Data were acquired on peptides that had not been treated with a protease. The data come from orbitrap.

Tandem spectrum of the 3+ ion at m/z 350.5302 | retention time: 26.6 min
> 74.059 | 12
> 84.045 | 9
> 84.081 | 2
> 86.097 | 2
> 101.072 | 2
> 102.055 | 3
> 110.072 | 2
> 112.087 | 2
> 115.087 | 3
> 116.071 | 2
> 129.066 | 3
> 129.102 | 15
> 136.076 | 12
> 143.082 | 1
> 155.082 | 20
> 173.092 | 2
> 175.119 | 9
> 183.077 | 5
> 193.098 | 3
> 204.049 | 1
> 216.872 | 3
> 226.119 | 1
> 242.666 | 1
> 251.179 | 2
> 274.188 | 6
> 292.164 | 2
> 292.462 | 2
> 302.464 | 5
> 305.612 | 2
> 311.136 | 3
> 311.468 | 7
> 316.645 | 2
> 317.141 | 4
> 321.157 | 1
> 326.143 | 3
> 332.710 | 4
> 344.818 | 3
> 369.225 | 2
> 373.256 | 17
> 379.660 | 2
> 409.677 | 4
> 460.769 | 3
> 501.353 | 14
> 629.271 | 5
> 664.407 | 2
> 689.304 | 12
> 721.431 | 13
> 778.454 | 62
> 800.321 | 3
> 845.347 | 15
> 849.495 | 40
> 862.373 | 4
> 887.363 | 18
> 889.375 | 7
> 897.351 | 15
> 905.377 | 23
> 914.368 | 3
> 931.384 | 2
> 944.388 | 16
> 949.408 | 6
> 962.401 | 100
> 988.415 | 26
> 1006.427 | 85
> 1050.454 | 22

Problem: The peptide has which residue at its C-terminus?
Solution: That is arginine (R).

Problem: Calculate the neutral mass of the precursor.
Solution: 1048.569 Da; that is (m/z − 1.00728) times 3.

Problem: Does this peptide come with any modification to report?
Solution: Negative.

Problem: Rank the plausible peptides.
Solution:
* EAAGGYKVVR (confidence 99%)

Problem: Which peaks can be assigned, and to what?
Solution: y(7) 778.454 | y(8) 849.495 | y(3) 373.256 | y(4) 501.353 | y(6) 721.431 | imm Y 136.076 | imm E-H2O 84.045 | y(1) 175.119 | y(2) 274.188 | b(2)-H2O 183.077 | y(5)++ 332.710 | y(9)++ 460.769 | b(4)-H2O 311.136 | a(1) 102.055 | imm K-NH3 84.081 | a(2) 173.092 | y(4)++ 251.179 | imm R-NH3 112.087 | y(5) 664.407 | y(4)-NH3++ 242.666

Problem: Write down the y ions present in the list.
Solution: y1, y2, y3, y4, y5, y6, y7, y8 and y9.

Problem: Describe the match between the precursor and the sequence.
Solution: Using the theoretical m/z of 350.5295, one obtains an error of +2.1 ppm.

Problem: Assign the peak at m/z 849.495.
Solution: Peak at m/z 849.495, assigned y(8): the last 8 residues (AGGYKVVR), charge 1+.

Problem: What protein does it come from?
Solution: Rho guanine nucleotide exchange factor 11 (ARHGEF11, O15085), residues 1315 to 1324.